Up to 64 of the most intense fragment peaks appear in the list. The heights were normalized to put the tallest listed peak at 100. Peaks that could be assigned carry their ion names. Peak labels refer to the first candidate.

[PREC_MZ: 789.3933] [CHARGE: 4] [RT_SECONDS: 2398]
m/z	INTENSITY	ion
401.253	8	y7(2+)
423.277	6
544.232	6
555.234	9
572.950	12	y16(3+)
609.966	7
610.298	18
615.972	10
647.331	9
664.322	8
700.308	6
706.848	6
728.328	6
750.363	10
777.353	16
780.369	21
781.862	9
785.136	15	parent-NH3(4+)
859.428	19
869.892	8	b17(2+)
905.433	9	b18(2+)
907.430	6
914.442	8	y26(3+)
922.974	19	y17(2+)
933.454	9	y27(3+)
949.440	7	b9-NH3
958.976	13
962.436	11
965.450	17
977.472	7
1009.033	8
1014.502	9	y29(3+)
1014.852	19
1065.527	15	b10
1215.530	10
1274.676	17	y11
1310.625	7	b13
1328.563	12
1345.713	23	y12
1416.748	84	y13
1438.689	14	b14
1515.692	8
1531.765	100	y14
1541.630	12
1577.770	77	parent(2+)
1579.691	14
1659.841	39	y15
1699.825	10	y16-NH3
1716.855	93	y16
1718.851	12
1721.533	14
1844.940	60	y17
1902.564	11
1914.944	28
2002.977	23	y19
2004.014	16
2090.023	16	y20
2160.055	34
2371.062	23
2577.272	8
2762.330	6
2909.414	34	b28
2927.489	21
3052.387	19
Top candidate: LDQGNLHTSVSSAQGQDAAQSEEKRGITAR
ID confidence: 90%
Modified residues: none
Elemental formula: C127H212N44O50
Monoisotopic mass: 3153.5399 Da
Precursor error: +1.3 ppm
Explained intensity: 59%
Backbone bonds with an ion: 14 of 29
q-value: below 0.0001
Organism: Homo sapiens
Measured neutral mass: 3153.544 Da
Order not fixed by the main ion series: D2-Q3, N5-V10, S12-A13, Q20-E23, K24-T28, A29-R30

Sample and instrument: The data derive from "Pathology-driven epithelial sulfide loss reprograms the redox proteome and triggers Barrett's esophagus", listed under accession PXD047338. Sample from Homo sapiens. Recorded for this sample: material: esophageal biopsy. Proteins were digested with trypsin. The spectra were recorded on timsTOF Pro 2.